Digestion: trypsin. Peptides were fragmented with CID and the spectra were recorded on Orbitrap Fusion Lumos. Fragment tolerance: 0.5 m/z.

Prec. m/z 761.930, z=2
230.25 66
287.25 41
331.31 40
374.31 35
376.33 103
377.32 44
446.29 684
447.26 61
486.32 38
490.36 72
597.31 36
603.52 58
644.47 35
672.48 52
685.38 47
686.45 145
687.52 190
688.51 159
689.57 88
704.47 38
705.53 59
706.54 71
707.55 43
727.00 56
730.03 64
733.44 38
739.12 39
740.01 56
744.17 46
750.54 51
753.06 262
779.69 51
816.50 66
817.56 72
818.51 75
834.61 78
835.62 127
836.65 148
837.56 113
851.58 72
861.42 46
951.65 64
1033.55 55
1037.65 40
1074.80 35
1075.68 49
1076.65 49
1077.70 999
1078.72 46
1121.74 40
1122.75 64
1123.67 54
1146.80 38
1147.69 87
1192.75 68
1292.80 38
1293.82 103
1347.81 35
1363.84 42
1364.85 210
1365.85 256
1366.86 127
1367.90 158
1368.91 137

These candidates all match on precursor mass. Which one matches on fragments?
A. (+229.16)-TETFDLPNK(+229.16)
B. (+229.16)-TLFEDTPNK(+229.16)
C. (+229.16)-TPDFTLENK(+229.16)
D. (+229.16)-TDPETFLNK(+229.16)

Candidate D. How many b and y ions does each candidate match? 7 for A, 9 for B, 7 for C and 13 for D.

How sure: secure, 99%
Peak labels: 1077.70 (y7), 446.29 (b2), 753.06 (parent-H2O 2+), 376.33 (y1), 1147.69 (b8), 834.61 (y5-NH3), 490.36 (y2), 851.58 (y5), 1192.75 (y8), 447.26 (b2 M+1), 603.52 (y3), 1033.55 (b7), 672.48 (b4), 750.54 (y4), 1078.72 (y7 M+1), 331.31 (b1), 733.44 (y4-NH3), 644.47 (a4)